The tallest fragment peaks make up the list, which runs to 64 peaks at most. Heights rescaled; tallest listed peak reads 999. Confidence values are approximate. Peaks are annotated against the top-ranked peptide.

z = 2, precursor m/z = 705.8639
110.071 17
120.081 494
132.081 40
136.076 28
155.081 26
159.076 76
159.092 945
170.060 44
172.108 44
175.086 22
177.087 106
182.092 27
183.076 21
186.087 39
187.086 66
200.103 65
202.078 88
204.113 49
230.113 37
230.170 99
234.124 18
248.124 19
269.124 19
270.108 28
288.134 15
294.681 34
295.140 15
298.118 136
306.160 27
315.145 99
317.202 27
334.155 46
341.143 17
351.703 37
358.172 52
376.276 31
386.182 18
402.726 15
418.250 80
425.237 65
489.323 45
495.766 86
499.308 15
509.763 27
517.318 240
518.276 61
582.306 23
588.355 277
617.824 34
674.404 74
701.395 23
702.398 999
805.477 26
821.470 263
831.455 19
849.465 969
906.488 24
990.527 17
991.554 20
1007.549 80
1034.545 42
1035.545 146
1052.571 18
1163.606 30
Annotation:
| m/z | ion |
|---|---|
| 177.087 | y2 |
| 248.124 | y3 |
| 317.202 | b1 |
| 418.250 | b2 |
| 517.318 | b3 |
| 588.355 | b4 |
| 702.398 | b5 |
| 849.465 | b6 |
| 1035.545 | b7 |
| 1163.606 | b8 |
| 159.076 | y2-H2O |
| 230.113 | y3-H2O |
| 358.172 | y4-H2O |
| 499.308 | b3-H2O |
| 831.455 | b6-H2O |
| 489.323 | a3 |
| 674.404 | a5 |
| 821.470 | a6 |
| 1007.549 | a7 |
| 172.108 | internal QA-CO |
| 186.087 | internal AN |
| 200.103 | internal QA |
| 306.160 | internal FW-CO |
| 315.145 | internal WQ |
| 334.155 | internal FW |
| 386.182 | internal WQA |
| 120.081 | imm(F) |
| 159.092 | imm(W) |
| 230.170 | tag ion |
Ranked matches:
1) (tmt)-STVANFWQASA (99%)
Precursor error: -0.7 ppm
Intensity explained: 81%
Backbone bonds with an ion: 9 of 10
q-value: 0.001
Neutral mass: 1409.713 Da
Residues the ladder does not order: S10-A11

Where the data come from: Species: Chryseobacterium sp. P567. Sample conditions: strain: WX1; material: cells; time: 24 h; medium: doxycycline degradation medium. Digestion protease: trypsin. Instrument: Orbitrap Exploris 480 (fragmentation by HCD).